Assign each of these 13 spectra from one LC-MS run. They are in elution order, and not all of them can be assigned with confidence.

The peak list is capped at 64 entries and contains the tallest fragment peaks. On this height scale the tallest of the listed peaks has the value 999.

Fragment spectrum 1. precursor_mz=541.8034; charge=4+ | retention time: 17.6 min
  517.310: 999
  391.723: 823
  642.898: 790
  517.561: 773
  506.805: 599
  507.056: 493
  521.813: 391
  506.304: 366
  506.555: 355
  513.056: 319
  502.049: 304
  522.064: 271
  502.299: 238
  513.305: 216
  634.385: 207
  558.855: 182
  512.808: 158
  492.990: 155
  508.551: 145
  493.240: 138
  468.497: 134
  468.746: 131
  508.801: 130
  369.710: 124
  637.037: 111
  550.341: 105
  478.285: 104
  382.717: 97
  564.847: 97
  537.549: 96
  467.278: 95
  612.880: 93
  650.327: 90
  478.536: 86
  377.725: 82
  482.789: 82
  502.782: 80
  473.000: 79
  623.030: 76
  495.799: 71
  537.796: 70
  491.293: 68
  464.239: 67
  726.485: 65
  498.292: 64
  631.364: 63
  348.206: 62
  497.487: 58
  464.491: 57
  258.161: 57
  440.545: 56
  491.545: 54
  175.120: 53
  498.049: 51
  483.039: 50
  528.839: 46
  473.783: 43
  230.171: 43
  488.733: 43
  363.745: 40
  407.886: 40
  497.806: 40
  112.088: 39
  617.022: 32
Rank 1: (tmt)-ERPTS(ph)PAPHRPPK(tmt)R
Assignment confidence: likely, 80%
Not ruled out: (tmt)-ERPT(ph)SPAPHRPPK(tmt)R [long shot, 10%]
Same sequence; the site is what is uncertain.
Peaks accounted for for the leading candidate: 112.09 Imm-R-NH3 | 175.12 y1 | 230.17 cleaved tag | 258.16 b2²⁺ | 348.21 b4-H2O²⁺ | 363.75 y4²⁺ | 391.72 b5-H3PO4²⁺ | 498.29 b2-NH3 | 517.31 precursor-H3PO4⁴⁺ | 517.56 precursor-H3PO4⁴⁺ iso1 | 537.55 precursor-NH3⁴⁺ | 537.80 precursor-NH3⁴⁺ iso1 | 550.34 y7-NH3²⁺ | 558.86 y7²⁺ | 634.39 y9-NH3²⁺ | 642.90 y9²⁺ | 726.49 y4

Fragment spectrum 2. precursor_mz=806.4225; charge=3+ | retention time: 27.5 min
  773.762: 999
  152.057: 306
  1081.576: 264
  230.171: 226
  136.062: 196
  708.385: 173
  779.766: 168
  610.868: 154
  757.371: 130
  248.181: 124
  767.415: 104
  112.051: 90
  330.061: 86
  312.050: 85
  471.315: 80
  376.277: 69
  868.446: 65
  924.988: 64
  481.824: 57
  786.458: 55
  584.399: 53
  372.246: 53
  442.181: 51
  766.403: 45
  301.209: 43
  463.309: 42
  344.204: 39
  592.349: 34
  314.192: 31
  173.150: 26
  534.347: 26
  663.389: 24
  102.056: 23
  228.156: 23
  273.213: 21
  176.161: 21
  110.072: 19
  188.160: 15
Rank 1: (tmt)-AAVLSDS(ph)EDEEK(tmt)ASAK(tmt)
Assignment confidence: near certain, 98%
Modified residues: a TMT 6/10/11-plex tag on the N-terminus, phosphorylation on S7, a TMT 6/10/11-plex tag on K12 and a TMT 6/10/11-plex tag on K16
Molecular formula: C91[13C]12H173N21[15N]3O39P
Cleavages seen: 9 of 15
Peaks accounted for: 102.06 Imm-E | 230.17 cleaved tag | 273.21 a1 | 301.21 b1 | 372.25 b2 | 376.28 y1 | 471.32 b3 | 481.82 y5²⁺ | 534.35 y3 | 584.40 b4 | 610.87 y7²⁺ | 767.42 y10-H3PO4²⁺ | 773.76 precursor-H3PO4³⁺ | 786.46 b6 | 868.45 y12-H3PO4²⁺ | 924.99 y13-H3PO4²⁺

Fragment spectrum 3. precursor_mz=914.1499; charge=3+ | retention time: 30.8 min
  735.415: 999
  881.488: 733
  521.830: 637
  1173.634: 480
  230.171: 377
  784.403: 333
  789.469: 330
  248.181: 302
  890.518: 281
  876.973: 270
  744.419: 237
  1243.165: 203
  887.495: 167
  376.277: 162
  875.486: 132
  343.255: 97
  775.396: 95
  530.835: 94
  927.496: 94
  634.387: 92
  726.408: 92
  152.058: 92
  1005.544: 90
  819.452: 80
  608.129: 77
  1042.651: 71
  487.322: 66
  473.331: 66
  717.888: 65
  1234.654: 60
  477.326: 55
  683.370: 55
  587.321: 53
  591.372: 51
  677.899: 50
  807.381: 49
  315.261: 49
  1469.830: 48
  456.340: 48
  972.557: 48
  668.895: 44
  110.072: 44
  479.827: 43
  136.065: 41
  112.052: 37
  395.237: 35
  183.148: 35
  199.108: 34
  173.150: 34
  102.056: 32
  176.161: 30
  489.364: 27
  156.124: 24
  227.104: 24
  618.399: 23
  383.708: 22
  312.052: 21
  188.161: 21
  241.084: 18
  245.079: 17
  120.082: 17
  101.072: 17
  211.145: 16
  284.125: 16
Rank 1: (tmt)-ILC(cam)K(tmt)S(ph)PQSDPADTPTNTK(tmt)
Assignment confidence: near certain, 99%
Modified residues: a TMT 6/10/11-plex tag on the N-terminus, carbamidomethylation on C3, a TMT 6/10/11-plex tag on K4, phosphorylation on S5 and a TMT 6/10/11-plex tag on K18
Molecular formula: C106[13C]12H198N26[15N]3O40PS
Cleavages seen: 11 of 17
Peaks accounted for: 101.07 Imm-Q | 199.11 internal-TP | 230.17 cleaved tag | 284.13 internal-DPA | 315.26 a1 | 343.26 b1 | 376.28 y1 | 395.24 y5²⁺ | 456.34 b2 | 477.33 y2 | 487.32 b4²⁺ | 521.83 b5-H3PO4²⁺ | 587.32 y9²⁺ | 591.37 y3 | 634.39 b7-H3PO4²⁺ | 677.90 b8-H3PO4²⁺ | 683.37 b7²⁺ | 717.89 b8-H2O²⁺ | 735.42 b9-H3PO4²⁺ | 775.40 b9-H2O²⁺ | 784.40 b9²⁺ | 789.47 y5 | 819.45 b11-H3PO4²⁺ | 876.97 b12-H3PO4²⁺ | 881.49 precursor-H3PO4³⁺ | 890.52 y6 | 927.50 b13-H3PO4²⁺ | 1005.54 y7 | 1042.65 b5-H3PO4 | 1173.63 y9 | 1469.83 b9-H3PO4

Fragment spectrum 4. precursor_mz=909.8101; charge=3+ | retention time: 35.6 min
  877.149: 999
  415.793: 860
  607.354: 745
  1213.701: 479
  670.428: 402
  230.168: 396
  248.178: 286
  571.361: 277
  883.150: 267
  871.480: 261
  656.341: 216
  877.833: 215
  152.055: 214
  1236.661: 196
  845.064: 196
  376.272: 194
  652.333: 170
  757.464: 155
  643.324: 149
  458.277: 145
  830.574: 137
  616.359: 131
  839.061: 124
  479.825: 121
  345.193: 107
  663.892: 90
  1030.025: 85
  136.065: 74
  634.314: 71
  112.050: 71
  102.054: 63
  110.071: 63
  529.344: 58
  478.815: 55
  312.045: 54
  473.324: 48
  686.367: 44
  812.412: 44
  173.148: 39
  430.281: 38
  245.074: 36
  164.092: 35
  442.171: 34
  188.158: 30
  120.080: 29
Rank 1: (tmt)-DLLVSSGSNNSLPC(cam)GS(ph)PK(tmt)K(tmt)
Assignment confidence: near certain, 99%
Modified residues: a TMT 6/10/11-plex tag on the N-terminus, carbamidomethylation on C14, phosphorylation on S16, a TMT 6/10/11-plex tag on K18 and a TMT 6/10/11-plex tag on K19
Molecular formula: C105[13C]12H199N27[15N]3O39PS
Cleavages seen: 8 of 18
Peaks accounted for: 230.17 cleaved tag | 345.19 b1 | 376.27 y1 | 415.79 y3²⁺ | 430.28 a2 | 458.28 b2 | 478.82 y5-H3PO4²⁺ | 571.36 b3 | 607.35 y7-H3PO4²⁺ | 656.34 y7²⁺ | 663.89 y8-H3PO4²⁺ | 670.43 b4 | 757.46 b5 | 830.57 y3 | 877.15 precursor-H3PO4³⁺ | 1213.70 y7-H3PO4

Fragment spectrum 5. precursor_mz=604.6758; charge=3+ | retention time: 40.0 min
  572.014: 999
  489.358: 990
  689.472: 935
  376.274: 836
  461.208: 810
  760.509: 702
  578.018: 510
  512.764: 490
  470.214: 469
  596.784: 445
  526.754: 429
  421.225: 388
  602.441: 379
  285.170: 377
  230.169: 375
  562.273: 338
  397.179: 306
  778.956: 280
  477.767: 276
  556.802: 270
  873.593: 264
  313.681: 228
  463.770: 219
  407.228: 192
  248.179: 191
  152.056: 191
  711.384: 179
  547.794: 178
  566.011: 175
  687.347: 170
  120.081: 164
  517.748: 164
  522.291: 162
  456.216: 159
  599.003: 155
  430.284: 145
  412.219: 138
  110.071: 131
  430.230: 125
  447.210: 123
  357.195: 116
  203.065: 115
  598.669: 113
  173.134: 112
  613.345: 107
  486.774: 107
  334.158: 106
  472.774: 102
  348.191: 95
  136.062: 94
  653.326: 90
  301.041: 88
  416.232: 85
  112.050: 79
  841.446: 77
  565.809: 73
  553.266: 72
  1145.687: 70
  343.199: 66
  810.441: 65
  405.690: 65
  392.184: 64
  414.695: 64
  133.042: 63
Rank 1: (tmt)-RNS(ph)GSQLASLLK(tmt)
Assignment confidence: near certain, 99%
Modified residues: a TMT 6/10/11-plex tag on the N-terminus, phosphorylation on S3 and a TMT 6/10/11-plex tag on K12
Molecular formula: C69[13C]8H137N20[15N]2O25P
Cleavages seen: 7 of 11
Peaks accounted for: 230.17 cleaved tag | 285.17 b3-H3PO4²⁺ | 313.68 b4-H3PO4²⁺ | 334.16 b3²⁺ | 357.20 b5-H3PO4²⁺ | 376.27 y1 | 397.18 b5-H2O²⁺ | 421.23 b6-H3PO4²⁺ | 461.21 b6-H2O²⁺ | 470.21 b6²⁺ | 477.77 b7-H3PO4²⁺ | 489.36 y2 | 517.75 b7-H2O²⁺ | 526.75 b7²⁺ | 553.27 b8-H2O²⁺ | 556.80 b9-H3PO4²⁺ | 562.27 b8²⁺ | 572.01 precursor-H3PO4³⁺ | 596.78 b9-H2O²⁺ | 598.67 precursor-H2O³⁺ | 599.00 precursor-NH3³⁺ | 602.44 y3 | 613.35 b10-H3PO4²⁺ | 653.33 b10-H2O²⁺ | 689.47 y4 | 760.51 y5 | 841.45 b6-H3PO4 | 873.59 y6

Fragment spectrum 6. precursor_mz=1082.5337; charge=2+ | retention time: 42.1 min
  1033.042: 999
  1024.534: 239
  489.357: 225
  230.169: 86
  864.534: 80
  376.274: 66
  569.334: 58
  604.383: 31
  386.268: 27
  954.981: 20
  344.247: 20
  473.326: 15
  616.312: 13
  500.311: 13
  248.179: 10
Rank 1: (tmt)-RNS(ph)SEASSGDFLDLK(tmt)
Assignment confidence: toss-up, 60%
Not ruled out: (tmt)-RNSS(ph)EASSGDFLDLK(tmt) [long shot, 15%]; (tmt)-RNSSEAS(ph)SGDFLDLK(tmt) [long shot, 15%]; (tmt)-RNSSEASS(ph)GDFLDLK(tmt) [long shot, 10%]
Same sequence; the site is what is uncertain.
Peaks accounted for for the leading candidate: 230.17 cleaved tag | 376.27 y1 | 386.27 b1 | 489.36 y2 | 500.31 b2 | 569.33 b3-H3PO4 | 604.38 y3 | 864.53 y5

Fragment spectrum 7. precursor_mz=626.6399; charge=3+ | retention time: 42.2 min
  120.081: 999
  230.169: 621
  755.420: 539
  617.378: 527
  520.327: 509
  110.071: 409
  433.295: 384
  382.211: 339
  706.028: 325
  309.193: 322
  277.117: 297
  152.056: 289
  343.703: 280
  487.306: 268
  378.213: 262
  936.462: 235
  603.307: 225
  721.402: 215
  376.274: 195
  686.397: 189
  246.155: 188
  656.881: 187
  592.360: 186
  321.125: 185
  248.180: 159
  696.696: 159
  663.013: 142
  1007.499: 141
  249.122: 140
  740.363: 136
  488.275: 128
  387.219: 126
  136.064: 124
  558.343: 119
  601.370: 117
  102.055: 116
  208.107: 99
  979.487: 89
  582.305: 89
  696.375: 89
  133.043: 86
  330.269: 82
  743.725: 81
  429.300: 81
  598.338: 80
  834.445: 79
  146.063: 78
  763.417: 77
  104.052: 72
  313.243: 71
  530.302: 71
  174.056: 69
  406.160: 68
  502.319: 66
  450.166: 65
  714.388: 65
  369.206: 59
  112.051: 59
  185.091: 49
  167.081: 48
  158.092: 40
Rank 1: (ac)-MFEEK(tmt)ASS(ph)PSGK(tmt)
Assignment confidence: very likely, 95%
Modified residues: acetylation on the N-terminus, a TMT 6/10/11-plex tag on K5, phosphorylation on S8 and a TMT 6/10/11-plex tag on K12
Molecular formula: C73[13C]8H131N16[15N]2O28PS
Cleavages seen: 9 of 11
Peaks accounted for: 102.06 Imm-E | 104.05 Imm-M | 120.08 Imm-F | 146.06 a1 | 174.06 b1 | 230.17 cleaved tag | 309.19 y4²⁺ | 321.13 b2 | 343.70 y5-H3PO4²⁺ | 376.27 y1 | 387.22 y6-H3PO4²⁺ | 406.16 internal-FEE | 433.30 y2 | 450.17 b3 | 502.32 y3-H2O | 520.33 y3 | 558.34 internal-EK(tmt)A | 601.37 y8-H3PO4²⁺ | 617.38 y4 | 686.40 y5-H3PO4 | 763.42 internal-FEEK(tmt) | 936.46 b5 | 1007.50 b6

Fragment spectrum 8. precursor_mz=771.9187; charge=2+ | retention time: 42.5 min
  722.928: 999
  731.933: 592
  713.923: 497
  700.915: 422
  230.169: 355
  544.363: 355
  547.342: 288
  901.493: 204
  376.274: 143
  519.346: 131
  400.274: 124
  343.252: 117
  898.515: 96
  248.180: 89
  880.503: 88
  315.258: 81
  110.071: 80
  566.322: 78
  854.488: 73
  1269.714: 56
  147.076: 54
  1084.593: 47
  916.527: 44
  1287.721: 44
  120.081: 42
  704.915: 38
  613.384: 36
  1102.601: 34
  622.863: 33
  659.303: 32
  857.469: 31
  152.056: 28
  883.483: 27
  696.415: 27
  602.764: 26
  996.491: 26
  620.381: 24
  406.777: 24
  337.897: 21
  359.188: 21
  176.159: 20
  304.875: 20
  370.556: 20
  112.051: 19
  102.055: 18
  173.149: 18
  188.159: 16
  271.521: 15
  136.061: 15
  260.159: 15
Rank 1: (tmt)-IGFPSTS(ph)PAK(tmt)
Assignment confidence: likely, 80%
Not ruled out: (tmt)-IGFPS(ph)TSPAK(tmt) [long shot, 10%]; (tmt)-IGFPST(ph)SPAK(tmt) [long shot, 5%]
Same sequence; the site is what is uncertain.
Peaks accounted for for the leading candidate: 120.08 Imm-F | 230.17 cleaved tag | 315.26 a1 | 343.25 b1 | 376.27 y1 | 400.27 b2 | 519.35 a3 | 544.36 y3 | 547.34 b3 | 613.38 y4-H3PO4 | 722.93 precursor-H3PO4²⁺ | 898.52 y7-H3PO4 | 901.49 b7-H3PO4 | 996.49 y7 | 1102.60 y9-H3PO4

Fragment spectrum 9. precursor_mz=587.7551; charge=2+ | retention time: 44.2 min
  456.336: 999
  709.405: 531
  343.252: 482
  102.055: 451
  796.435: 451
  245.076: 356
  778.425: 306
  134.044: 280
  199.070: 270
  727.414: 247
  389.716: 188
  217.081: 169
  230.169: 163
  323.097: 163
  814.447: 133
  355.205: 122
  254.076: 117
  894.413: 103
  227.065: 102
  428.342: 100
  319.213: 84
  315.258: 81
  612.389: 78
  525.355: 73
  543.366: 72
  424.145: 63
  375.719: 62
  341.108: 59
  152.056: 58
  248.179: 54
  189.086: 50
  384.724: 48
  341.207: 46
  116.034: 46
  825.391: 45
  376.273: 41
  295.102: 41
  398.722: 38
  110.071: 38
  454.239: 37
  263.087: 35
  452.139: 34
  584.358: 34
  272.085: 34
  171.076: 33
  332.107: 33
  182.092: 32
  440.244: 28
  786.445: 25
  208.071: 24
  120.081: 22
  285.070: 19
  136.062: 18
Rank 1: (tmt)-LISS(ph)DSED
Assignment confidence: very likely, 95%
Modified residues: a TMT 6/10/11-plex tag on the N-terminus and phosphorylation on S4
Molecular formula: C42[13C]4H77N9[15N]O23P
Cleavages seen: 6 of 7
Peaks accounted for: 102.06 Imm-E | 116.03 y1-H2O | 134.04 y1 | 189.09 internal-SE-CO | 199.07 internal-SE-H2O | 217.08 internal-SE | 230.17 cleaved tag | 245.08 y2-H2O | 263.09 y2 | 315.26 a1 | 332.11 y3-H2O | 343.25 b1 | 428.34 a2 | 456.34 b2 | 525.36 b3-H2O | 543.37 b3 | 612.39 b4-H3PO4 | 727.41 b5-H3PO4 | 814.45 b6-H3PO4 | 825.39 b5 | 894.41 b6-H2O

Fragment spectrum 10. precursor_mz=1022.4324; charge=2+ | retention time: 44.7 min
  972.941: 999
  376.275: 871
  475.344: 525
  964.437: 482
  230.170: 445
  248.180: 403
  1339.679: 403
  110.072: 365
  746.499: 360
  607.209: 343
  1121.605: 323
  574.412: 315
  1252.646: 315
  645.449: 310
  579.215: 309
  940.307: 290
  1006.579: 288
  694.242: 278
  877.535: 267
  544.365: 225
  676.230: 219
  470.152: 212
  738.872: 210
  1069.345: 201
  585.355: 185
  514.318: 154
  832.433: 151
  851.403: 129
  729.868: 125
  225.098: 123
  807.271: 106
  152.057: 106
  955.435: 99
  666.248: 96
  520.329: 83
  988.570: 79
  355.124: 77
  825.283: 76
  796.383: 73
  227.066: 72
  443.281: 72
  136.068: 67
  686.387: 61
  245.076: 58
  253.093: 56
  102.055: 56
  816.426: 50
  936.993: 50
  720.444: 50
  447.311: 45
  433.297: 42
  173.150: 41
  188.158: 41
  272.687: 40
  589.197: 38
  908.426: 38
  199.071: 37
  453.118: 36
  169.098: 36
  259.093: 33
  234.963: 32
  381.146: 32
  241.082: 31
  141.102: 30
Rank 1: (ac)-S(ph)DQDHSMDEMTAVVK(tmt)
Assignment confidence: near certain, 99%
Modified residues: acetylation on the N-terminus, phosphorylation on S1 and a TMT 6/10/11-plex tag on K15
Molecular formula: C77[13C]4H132N20[15N]O34PS2
Cleavages seen: 12 of 14
Peaks accounted for: 102.06 Imm-E | 110.07 Imm-H | 225.10 internal-HS | 227.07 b2-H3PO4 | 230.17 cleaved tag | 245.08 internal-DE | 253.09 internal-DH | 355.12 b3-H3PO4 | 376.28 y1 | 470.15 b4-H3PO4 | 475.34 y2 | 574.41 y3 | 607.21 b5-H3PO4 | 645.45 y4 | 694.24 b6-H3PO4 | 729.87 y11-H2O²⁺ | 738.87 y11²⁺ | 746.50 y5 | 796.38 y12²⁺ | 825.28 b7-H3PO4 | 851.40 y13-H2O²⁺ | 877.54 y6 | 940.31 b8-H3PO4 | 988.57 y7-H2O | 1006.58 y7 | 1069.35 b9-H3PO4 | 1121.61 y8 | 1252.65 y9 | 1339.68 y10

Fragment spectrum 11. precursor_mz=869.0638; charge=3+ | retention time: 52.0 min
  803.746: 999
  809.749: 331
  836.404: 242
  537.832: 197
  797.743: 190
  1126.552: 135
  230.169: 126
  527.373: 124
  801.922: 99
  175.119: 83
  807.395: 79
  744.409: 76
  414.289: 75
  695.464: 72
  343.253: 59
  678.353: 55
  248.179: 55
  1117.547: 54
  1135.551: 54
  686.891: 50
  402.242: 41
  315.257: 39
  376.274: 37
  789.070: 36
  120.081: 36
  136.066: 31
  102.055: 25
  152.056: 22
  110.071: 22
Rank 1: (tmt)-IALPAPRGS(ph)GTAS(ph)DDEFENLR
Assignment confidence: likely, 70%
Not ruled out: (tmt)-IALPAPRGS(ph)GT(ph)ASDDEFENLR [long shot, 15%]
Same sequence; the site is what is uncertain.
Peaks accounted for for the leading candidate: 102.06 Imm-E | 120.08 Imm-F | 175.12 y1 | 230.17 cleaved tag | 315.26 a1 | 343.25 b1 | 402.24 y3 | 414.29 b2 | 527.37 b3 | 537.83 b9-H3PO4²⁺ | 678.35 y5 | 695.46 b5 | 807.40 y6 | 836.40 precursor-H3PO4³⁺

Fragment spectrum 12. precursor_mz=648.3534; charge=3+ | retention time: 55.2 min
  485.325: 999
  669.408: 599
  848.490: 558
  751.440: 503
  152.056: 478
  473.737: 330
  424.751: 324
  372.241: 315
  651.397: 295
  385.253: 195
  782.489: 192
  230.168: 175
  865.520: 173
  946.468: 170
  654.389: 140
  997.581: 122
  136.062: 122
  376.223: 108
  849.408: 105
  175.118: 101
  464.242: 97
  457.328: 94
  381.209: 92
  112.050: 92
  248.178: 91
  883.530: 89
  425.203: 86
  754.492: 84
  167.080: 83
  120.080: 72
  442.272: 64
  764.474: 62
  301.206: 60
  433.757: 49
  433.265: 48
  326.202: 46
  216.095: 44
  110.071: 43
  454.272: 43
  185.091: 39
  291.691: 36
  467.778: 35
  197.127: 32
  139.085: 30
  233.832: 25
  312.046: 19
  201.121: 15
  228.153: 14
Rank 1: (tmt)-AALPSLTNPPSLS(ph)PIR
Assignment confidence: very likely, 95%
Modified residues: a TMT 6/10/11-plex tag on the N-terminus and phosphorylation on S13
Molecular formula: C81[13C]4H145N21[15N]O27P
Cleavages seen: 10 of 15
Peaks accounted for: 167.08 internal-PS-H2O | 175.12 y1 | 185.09 internal-PS | 201.12 internal-SL | 216.10 internal-TN | 230.17 cleaved tag | 301.21 b1 | 372.24 b2 | 376.22 y7-H3PO4²⁺ | 385.25 y3 | 424.75 y8-H3PO4²⁺ | 454.27 y4-H3PO4 | 457.33 a3 | 473.74 y8²⁺ | 485.33 b3 | 651.40 b5-H2O | 654.39 y6-H3PO4 | 669.41 b5 | 751.44 y7-H3PO4 | 754.49 a6 | 764.47 b6-H2O | 782.49 b6 | 848.49 y8-H3PO4 | 849.41 y7 | 865.52 b7-H2O | 883.53 b7 | 946.47 y8 | 997.58 b8

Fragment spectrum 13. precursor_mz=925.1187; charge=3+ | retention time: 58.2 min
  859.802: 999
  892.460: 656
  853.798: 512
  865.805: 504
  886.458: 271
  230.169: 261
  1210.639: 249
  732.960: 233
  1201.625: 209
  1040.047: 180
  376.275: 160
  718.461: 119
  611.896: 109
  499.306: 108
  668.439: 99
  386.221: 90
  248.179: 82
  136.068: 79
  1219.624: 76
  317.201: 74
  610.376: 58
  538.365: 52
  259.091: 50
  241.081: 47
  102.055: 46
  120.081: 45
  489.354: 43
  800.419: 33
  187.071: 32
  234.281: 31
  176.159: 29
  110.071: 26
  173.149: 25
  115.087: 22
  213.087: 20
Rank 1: (tmt)-SS(ph)LS(ph)GDEEDELFK(tmt)GATLK(tmt)
Assignment confidence: very likely, 95%
Modified residues: a TMT 6/10/11-plex tag on the N-terminus, phosphorylation on S2, phosphorylation on S4, a TMT 6/10/11-plex tag on K13 and a TMT 6/10/11-plex tag on K18
Molecular formula: C106[13C]12H194N23[15N]3O45P2
Cleavages seen: 8 of 17
Peaks accounted for: 102.06 Imm-E | 120.08 Imm-F | 230.17 cleaved tag | 317.20 b1 | 376.28 y1 | 386.22 b2-H3PO4 | 489.35 y2 | 499.31 b3-H3PO4 | 538.37 y6²⁺ | 611.90 y7²⁺ | 668.44 y8²⁺ | 718.46 y5 | 732.96 y9²⁺ | 892.46 precursor-H3PO4³⁺ | 1040.05 y15-H3PO4²⁺

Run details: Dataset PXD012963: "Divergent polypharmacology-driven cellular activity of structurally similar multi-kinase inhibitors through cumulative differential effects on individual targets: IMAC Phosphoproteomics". Species sampled: Homo sapiens. Sample conditions: strain: NCI-H1155; material: cells; health: lung cancer cell line; dose: 1 µM; time: 3 h; extract: IMAC phosphopeptide enrichment; tmt channels: DMSO vehicle, foretinib, cabozantinib (duplicates each). The digesting enzyme was trypsin. The data come from Q Exactive.